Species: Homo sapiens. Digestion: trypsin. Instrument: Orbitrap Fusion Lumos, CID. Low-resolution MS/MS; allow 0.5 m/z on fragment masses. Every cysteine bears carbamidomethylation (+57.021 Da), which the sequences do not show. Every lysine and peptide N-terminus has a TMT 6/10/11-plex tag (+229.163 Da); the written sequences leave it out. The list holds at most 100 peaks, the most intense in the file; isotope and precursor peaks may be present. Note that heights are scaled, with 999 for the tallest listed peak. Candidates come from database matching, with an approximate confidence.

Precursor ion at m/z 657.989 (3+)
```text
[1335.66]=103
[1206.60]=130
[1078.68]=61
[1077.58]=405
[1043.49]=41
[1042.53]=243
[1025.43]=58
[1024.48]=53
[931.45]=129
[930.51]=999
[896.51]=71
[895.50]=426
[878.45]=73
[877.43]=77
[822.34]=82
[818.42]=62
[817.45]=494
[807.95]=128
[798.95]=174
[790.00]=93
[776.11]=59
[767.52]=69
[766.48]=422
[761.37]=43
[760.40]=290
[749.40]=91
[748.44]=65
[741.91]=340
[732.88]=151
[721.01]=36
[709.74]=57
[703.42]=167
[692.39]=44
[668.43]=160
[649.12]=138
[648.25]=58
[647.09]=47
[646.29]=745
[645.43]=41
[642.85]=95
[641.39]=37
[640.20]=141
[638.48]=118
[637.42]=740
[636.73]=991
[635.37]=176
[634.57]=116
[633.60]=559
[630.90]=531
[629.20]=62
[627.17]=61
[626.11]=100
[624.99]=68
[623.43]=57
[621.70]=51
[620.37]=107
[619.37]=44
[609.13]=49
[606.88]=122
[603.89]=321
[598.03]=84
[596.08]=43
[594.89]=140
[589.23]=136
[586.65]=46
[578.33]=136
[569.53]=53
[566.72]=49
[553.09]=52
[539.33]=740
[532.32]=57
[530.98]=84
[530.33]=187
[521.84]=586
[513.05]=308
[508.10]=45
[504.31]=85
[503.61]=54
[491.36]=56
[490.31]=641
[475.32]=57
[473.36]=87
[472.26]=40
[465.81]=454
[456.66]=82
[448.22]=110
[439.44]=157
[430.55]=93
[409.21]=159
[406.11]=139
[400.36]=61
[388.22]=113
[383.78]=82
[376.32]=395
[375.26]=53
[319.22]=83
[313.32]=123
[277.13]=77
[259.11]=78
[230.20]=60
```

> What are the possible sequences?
{"ASSGGGGGGLM(ox)EEM(ox)NK": 0.99}

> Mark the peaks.
319.22 y3++, 376.32 y1, 383.78 y4++, 388.22 b2, 400.36 b9-H2O++, 409.21 b9++, 448.22 y5++, 465.81 b10++, 473.36 y2-NH3, 475.32 b3, 490.31 y2, 491.36 y2 isotope, 504.31 a4, 521.84 y6++, 530.33 b11-H2O++, 532.32 b4, 539.33 b11++, 578.33 y7++, 589.23 b5, 594.89 b12-H2O++, 598.03 y8-H2O++, 603.89 b12++, 606.88 y8++, 619.37 y3-H2O, 620.37 y3-NH3, 635.37 y9++, 637.42 y3, 638.48 y3 isotope, 646.29 b6, 647.09 b6 isotope, 668.43 b13++, 692.39 y11++, 703.42 b7, 721.01 y12++, 732.88 b14-H2O++, 741.91 b14++, 748.44 y4-H2O, 749.40 y13++ or y4-NH3, 760.40 b8, 761.37 b8 isotope, 766.48 y4, 767.52 y4 isotope, 790.00 b15-H2O++, 798.95 b15++, 817.45 b9, 818.42 b9 isotope, 877.43 y5-H2O, 895.50 y5, 896.51 y5 isotope, 930.51 b10, 931.45 b10 isotope, 1024.48 y6-H2O, 1042.53 y6, 1043.49 y6 isotope, 1077.58 b11, 1078.68 b11 isotope, 1206.60 b12, 1335.66 b13

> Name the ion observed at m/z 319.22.
The identity of the m/z 319.22 peak is y3++: the last 3 residues (MNK), charge 2+.

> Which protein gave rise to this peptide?
Ena/VASP-like protein (EVL, Q9UI08), residues 258 to 273.